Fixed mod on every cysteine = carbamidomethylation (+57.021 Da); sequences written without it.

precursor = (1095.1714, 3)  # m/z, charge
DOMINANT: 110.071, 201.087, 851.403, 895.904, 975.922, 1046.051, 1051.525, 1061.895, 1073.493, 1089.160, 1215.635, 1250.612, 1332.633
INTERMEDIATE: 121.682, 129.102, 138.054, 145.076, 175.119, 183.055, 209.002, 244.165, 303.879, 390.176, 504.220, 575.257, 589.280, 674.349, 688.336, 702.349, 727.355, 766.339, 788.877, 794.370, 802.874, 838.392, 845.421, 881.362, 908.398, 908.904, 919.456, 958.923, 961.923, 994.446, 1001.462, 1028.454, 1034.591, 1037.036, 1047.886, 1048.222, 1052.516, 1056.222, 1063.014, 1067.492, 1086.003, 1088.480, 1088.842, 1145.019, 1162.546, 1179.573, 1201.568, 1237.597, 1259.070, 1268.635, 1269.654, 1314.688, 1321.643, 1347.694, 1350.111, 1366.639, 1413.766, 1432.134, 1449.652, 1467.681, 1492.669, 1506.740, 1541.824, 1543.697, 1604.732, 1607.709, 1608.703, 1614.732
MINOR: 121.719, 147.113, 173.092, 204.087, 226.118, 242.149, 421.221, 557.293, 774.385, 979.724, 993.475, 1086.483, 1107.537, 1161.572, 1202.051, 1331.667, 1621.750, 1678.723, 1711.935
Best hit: AEVN[Deamidated]GLAAQGKYEGSGEDGGAAAQSLYIANHAY (0.95)
Mods: deamidation on N4
Elemental formula: C141H211N39O52
Precursor error: -4.3 ppm
Bonds covered: 16 of 32
From protein: Fructose-bisphosphate aldolase C (ALDOC, P09972)
Species: Homo sapiens
Observed mass: 3282.492 Da
Peaks accounted for: H immonium at 110.071; a2 at 173.092; b2 at 201.087; GLA internal at 242.149; y3 at 390.176; y4 at 504.220; y5 at 575.257; y6 at 688.336; b8 at 727.355; y16-NH3(2+) at 802.874; b9-NH3 at 838.392; y7 at 851.403; y18-NH3(2+) at 895.904; b19-H2O(2+) at 908.904; y9 at 1051.525; p-H2O(3+) at 1089.160; y10-H2O at 1161.572; y10-NH3 at 1162.546; y10 at 1179.573; y11 at 1250.612; y12 at 1321.643; b13 at 1332.633; y27(2+) at 1350.111; y30(2+) at 1492.669; y15 at 1506.740; y16-NH3 at 1604.732; y16 at 1621.750
Probably mixed in: RQNFEVAFSSAETHADCPQLLDTEDM[Oxidation]VR (3+), giving y1 at 175.119; y3 at 421.221; y6 at 766.339; b6 at 774.385; b7 at 845.421; y7 at 881.362; y8 at 994.446; y9 at 1107.537; b11 at 1237.597; b12 at 1366.639; b13 at 1467.681; y14 at 1678.723

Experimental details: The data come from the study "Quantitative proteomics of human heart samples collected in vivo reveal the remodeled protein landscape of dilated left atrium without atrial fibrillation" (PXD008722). Sample species: Homo sapiens. Deep label-free proteomics of cardiac biopsies taken during mitral valve surgery from patients with mitral valve regurgitation and dilated left atrium but no atrial fibrillation, comparing right atrium, left atrium and left ventricle. These runs cover only right atrial biopsies from three individuals, each pre-fractionated into 12 high-pH fractions. Sample conditions: material: right atrium biopsy; clinical group: mitral valve regurgitation; fraction: 4. Proteins were subjected to digestion with trypsin. Fragment spectra were generated by HCD and measured on Q Exactive.